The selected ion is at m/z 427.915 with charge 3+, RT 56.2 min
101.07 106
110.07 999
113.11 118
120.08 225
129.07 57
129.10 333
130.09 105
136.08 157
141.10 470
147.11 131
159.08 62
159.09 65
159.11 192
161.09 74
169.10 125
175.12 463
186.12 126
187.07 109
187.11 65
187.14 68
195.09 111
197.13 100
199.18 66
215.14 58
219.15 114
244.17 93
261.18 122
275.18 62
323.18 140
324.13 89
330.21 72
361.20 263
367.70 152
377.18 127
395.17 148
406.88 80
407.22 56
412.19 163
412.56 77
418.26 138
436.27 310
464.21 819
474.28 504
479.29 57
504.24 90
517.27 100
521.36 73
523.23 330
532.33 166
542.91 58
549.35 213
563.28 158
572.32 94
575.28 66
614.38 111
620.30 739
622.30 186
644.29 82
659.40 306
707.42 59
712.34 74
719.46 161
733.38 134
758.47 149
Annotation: y1 = 175.12, y3 = 377.18, y4 = 464.21, y5 = 563.28, y6 = 620.30, y7 = 733.38, b2 = 323.18, b3 = 436.27, b4 = 549.35, b4²⁺ = 275.18, b6 = 719.46, b3-H2O = 418.26, b4-NH3 = 532.33, a4 = 521.36, VS-CO internal = 159.11, VS-H2O internal = 169.10, VS internal = 187.11, imm H = 110.07
Ranking:
- K(cam)HLLIGVSSDR	medium
- (cam)-KHLLIGVSSDR	very low
- KH(cam)LLIGVSSDR	very low
The site of the modification is ambiguous.
Measured neutral mass: 1280.723 Da

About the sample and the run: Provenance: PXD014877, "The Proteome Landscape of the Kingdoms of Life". The peptides result from digestion with trypsin. Acquired on Q Exactive with HCD.